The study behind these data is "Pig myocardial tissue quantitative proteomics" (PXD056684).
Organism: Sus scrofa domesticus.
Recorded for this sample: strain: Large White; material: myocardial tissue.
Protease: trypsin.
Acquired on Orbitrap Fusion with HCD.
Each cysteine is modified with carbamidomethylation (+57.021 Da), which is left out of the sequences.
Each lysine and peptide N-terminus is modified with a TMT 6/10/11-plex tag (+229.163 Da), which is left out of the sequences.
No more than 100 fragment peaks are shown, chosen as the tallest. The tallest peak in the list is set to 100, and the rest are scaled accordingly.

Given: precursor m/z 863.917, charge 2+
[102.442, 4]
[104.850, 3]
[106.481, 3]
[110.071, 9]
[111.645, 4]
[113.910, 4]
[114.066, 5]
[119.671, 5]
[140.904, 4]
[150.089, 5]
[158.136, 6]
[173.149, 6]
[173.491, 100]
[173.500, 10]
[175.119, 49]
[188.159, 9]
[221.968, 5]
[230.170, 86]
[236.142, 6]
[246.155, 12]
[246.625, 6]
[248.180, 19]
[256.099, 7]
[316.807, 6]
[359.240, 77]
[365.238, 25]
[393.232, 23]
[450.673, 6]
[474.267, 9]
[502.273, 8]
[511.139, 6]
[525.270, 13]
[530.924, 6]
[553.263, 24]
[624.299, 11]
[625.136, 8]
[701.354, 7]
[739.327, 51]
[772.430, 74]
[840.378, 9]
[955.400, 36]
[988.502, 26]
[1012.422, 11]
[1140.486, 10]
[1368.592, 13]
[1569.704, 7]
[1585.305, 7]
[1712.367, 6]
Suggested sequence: YCADTDGQLDLAR, confident
PTMs: only the fixed ones
Elemental formula: C69[13C]4H116N19[15N]O26S
Explained intensity: 66%
Peak labels: 175.119 is y_1, 246.155 is y_2, 359.240 is y_3, 474.267 is y_4, 772.430 is y_7, 988.502 is y_9, 393.232 is b_1, 553.263 is b_2, 624.299 is b_3, 739.327 is b_4, 840.378 is b_5, 955.400 is b_6, 1012.422 is b_7, 1140.486 is b_8, 1368.592 is b_10, 365.238 is a_1, 525.270 is a_2, 230.170 is tag ion